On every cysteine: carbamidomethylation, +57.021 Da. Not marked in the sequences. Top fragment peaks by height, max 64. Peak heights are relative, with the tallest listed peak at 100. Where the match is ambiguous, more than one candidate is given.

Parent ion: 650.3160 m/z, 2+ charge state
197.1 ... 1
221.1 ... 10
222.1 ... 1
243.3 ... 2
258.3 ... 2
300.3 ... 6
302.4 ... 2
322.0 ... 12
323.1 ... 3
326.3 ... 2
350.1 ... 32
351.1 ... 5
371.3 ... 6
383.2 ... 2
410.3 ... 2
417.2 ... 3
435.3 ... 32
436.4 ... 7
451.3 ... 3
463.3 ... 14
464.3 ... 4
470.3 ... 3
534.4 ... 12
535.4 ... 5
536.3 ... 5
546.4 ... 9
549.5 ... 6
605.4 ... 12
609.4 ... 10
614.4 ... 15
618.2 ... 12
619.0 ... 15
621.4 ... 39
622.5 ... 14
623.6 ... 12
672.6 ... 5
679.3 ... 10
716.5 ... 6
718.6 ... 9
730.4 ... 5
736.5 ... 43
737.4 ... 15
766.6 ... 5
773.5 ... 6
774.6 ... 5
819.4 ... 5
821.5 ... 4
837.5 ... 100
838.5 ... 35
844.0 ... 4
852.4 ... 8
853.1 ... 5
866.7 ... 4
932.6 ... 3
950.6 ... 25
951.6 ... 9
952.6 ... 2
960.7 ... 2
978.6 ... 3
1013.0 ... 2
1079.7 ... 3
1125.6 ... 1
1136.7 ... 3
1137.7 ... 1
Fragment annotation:
435.3  y3
534.4  y4
621.4  y5
736.5  y6
837.5  y7
950.6  y8
1079.7  y9
1136.7  y10
221.1  b2
350.1  b3
463.3  b4
679.3  b6
978.6  b9
1125.6  b10
417.2  y3-H2O
819.4  y7-H2O
932.6  y8-H2O
546.4  b5-H2O
322.0  y2 or a3
351.1  b3+i
436.4  y3+i
464.3  b4+i
535.4  y4+i
622.5  y5+i
737.4  y6+i
838.5  y7+i
951.6  y8+i
1137.7  y10+i
Likeliest peptide: YGEITDSVIM[Oxidation]R, probability 99%
PTMs: oxidation on M10
Monoisotopic mass: 1298.6177 Da
Error: -0.2 ppm
Intensity explained: 70%
Bond coverage: 10 of 10
Precursor neutral mass: 1298.617 Da
Order not shown by the fragments: none

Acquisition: Sampled organism(s): Arabidopsis thaliana. Protein digestion was performed with trypsin. Instrument used: LTQ Orbitrap Velos. Expect fragment mass errors of up to 0.5 m/z.